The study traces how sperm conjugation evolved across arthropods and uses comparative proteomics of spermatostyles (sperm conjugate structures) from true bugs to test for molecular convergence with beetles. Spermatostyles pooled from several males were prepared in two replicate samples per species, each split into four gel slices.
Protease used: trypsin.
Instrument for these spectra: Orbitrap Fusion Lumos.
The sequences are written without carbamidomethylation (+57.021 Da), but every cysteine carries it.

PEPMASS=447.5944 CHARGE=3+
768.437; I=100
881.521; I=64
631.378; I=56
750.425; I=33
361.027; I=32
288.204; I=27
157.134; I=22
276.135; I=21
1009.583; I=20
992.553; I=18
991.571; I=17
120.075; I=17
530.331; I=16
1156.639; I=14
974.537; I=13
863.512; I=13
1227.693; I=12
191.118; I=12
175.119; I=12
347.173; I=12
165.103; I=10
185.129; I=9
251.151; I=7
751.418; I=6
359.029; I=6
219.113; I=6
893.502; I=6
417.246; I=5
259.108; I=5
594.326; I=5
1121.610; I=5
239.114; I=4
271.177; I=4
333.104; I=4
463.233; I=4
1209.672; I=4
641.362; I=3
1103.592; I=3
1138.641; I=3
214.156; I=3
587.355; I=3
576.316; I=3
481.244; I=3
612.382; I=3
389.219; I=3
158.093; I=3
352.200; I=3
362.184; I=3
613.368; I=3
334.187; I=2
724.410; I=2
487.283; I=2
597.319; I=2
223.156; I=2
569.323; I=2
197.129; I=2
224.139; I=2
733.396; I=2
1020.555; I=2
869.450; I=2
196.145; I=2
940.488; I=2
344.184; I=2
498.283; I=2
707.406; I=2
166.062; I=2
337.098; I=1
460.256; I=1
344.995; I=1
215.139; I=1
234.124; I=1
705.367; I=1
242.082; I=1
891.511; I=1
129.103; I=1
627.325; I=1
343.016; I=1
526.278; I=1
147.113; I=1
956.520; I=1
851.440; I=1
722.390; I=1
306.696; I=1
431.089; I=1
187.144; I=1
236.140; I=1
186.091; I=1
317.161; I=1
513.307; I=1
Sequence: LAFQLHTLELR - 99%
Elemental formula: C62H101N17O16
Theoretical neutral mass: 1339.7612 Da
Error: +0.1 ppm
Explained intensity: 76%
Bonds covered: 10 of 10
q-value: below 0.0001
From protein: Dynein regulatory complex subunit 7 (g.12606, A0A1B6EYQ7)
Residues: 532-542
Order not shown by the fragments: none
Ions assigned: 157.134 is a2, 158.093 is y1-NH3, 175.119 is y1, 185.129 is b2, 187.144 is internal TL-CO, 191.118 is internal AF-CO, 197.129 is internal TL-H2O, 215.139 is internal TL, 219.113 is internal AF, 223.156 is internal LH-CO, 239.114 is internal HT, 251.151 is internal LH, 271.177 is y2-NH3, 276.135 is internal FQ, 288.204 is y2, 334.187 is internal LHT-H2O, 344.184 is internal TLE, 347.173 is internal AFQ, 352.200 is internal LHT, 389.219 is internal FQL, 417.246 is y3, 460.256 is b4, 481.244 is internal HTLE, 513.307 is y4-NH3, 526.278 is internal FQLH, 530.331 is y4, 613.368 is y5-H2O, 631.378 is y5, 750.425 is y6-H2O, 751.418 is y6-NH3, 768.437 is y6, 863.512 is y7-H2O, 881.521 is y7, 991.571 is y8-H2O, 992.553 is y8-NH3, 1009.583 is y8, 1138.641 is y9-H2O, 1156.639 is y9, 1209.672 is y10-H2O, 1227.693 is y10